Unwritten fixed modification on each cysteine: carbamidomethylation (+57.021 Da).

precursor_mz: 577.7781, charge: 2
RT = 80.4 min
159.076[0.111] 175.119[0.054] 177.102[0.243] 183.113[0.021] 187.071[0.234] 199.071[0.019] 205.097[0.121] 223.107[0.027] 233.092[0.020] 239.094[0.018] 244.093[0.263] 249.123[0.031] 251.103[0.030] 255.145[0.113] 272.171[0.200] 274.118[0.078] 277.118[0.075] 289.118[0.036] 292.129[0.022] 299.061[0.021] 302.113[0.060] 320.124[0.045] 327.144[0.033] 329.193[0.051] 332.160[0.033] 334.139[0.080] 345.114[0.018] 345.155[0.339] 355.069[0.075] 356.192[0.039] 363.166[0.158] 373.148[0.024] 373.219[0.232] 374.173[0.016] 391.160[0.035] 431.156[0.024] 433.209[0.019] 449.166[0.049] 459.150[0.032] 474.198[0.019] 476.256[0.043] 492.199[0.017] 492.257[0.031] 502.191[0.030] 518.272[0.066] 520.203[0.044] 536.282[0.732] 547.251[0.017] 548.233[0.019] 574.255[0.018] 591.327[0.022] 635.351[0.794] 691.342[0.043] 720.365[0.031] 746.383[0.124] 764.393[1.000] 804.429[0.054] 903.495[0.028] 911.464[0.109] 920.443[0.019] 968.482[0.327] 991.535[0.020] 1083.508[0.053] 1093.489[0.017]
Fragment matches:
y1 +R	175.119
y2 +P	272.171
y3 +T	373.219
y4 +Y	536.282
y5 +V	635.351
y6 +E	764.393
y7 +F	911.464
y8 +G	968.482
y9 +D	1083.508
b2 +AD	187.071
b3 +G	244.093
b4 +F	391.160
b5 +E	520.203
y2-NH3	255.145
y3-NH3	356.192
y4-H2O	518.272
y6-H2O	746.383
b4-H2O	373.148
b5-H2O	502.191
a2	159.076
a4	363.166
int(GF-CO)	177.102
int(GF)	205.097
int(FE-CO)	249.123
int(FE)	277.118
int(DGF)	320.124
int(GFE)	334.139
int(GFEV)	433.209
int(DGFE)	449.166
Rank 1: ADGFEVYTPR
Conf.: very strong, 99%
PTMs: none; Molecular formula: C52H75N13O17; Calculated mass: 1153.5404 Da; Precursor error: +1.1 ppm; Matched intensity: 80%; Protein match: Ketol-acid reductoisomerase (NADP(+)) (ilvC, O67289); Residues: 59-68

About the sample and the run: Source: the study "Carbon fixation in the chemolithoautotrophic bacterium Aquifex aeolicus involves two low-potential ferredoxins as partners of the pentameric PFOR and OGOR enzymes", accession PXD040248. Sample species: Aquifex aeolicus. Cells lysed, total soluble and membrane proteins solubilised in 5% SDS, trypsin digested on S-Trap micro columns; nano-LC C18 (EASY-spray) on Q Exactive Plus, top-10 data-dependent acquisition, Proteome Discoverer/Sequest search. Sample conditions: strain: VF5; material: cells; medium: SME mineral medium with thiosulfate under H2/CO2; time: late exponential phase; extract: total protein extract (5% SDS), S-Trap digestion. Protease for the digest: trypsin. The method of fragmentation was HCD.